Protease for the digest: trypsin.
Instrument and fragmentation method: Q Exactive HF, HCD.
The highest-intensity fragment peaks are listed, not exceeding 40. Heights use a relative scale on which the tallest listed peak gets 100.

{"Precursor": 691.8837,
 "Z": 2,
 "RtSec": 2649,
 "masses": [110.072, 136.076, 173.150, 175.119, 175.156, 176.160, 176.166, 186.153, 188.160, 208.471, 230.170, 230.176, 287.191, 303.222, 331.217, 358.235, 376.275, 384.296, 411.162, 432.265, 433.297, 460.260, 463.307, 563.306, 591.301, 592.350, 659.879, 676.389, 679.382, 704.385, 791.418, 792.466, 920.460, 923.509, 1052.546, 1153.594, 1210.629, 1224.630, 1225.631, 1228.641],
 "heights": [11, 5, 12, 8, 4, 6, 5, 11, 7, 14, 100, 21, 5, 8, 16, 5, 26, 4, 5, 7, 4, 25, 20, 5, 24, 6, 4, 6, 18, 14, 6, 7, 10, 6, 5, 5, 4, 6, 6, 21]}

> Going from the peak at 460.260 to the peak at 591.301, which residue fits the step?
The observed gap, 131.041, agrees with the residue mass of methionine (M), 131.040.

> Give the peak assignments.
376.275 y(1) +K(+229.16); 463.307 y(2) +S; 592.350 y(3) +E; 679.382 y(4) +S; 792.466 y(5) +L; 923.509 y(6) +M; 1052.546 y(7) +E; 331.217 b(1) +(+229.16)-T; 460.260 b(2) +E; 591.301 b(3) +M; 704.385 b(4) +L; 791.418 b(5) +S; 920.460 b(6) +E; 303.222 a(1); 432.265 a(2); 563.306 a(3); 676.389 a(4); 230.170 tag ion

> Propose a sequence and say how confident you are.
{"(+229.16)-TEMLSESK(+229.16)": 0.99}

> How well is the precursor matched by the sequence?
m/z (calc) = 691.8837; error = 0.0 ppm.

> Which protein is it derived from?
ASNSD1 upstream open reading frame protein (ASDURF, L0R819), residues 66 to 73.

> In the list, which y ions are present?
y1, y2, y3, y4, y5, y6 and y7.

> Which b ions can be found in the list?
b1, b2, b3, b4, b5 and b6.